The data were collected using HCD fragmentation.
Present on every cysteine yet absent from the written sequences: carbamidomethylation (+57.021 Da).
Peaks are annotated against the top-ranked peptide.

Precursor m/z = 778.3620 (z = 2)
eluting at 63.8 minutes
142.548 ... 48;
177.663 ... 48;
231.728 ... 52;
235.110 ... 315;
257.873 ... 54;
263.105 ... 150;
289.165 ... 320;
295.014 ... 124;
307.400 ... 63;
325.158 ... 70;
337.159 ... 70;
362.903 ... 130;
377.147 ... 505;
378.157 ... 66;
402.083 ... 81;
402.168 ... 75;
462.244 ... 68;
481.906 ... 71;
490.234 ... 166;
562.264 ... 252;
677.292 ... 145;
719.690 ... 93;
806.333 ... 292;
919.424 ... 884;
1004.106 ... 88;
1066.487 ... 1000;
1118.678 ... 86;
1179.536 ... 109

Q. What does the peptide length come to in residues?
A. Residues: 13.

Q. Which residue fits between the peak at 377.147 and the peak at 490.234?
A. Gap 113.087: leucine or isoleucine (L/I), residue mass 113.084.

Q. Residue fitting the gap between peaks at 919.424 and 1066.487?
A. They sit 147.063 apart, and that matches phenylalanine (F) (residue mass 147.068).

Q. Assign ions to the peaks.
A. y2 +NR (289.165), y5 +SAD (562.264), y6 +D (677.292), y7 +E (806.333), y8 +L (919.424), y9 +F (1066.487), b2 +DF (263.105), b3 +N (377.147), b4 +L (490.234), a2 (235.110)

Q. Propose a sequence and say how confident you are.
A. DFNLFLEDSADNR (99%)

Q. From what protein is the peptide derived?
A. DNA excision repair protein ERCC-6-like (ERCC6L, Q2NKX8), residues 952 to 964.

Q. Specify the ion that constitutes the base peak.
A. You are looking at y9 at m/z 1066.487, which corresponds to the last 9 residues (FLEDSADNR), charge 1+.

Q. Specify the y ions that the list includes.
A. y2, y5, y6, y7, y8 and y9.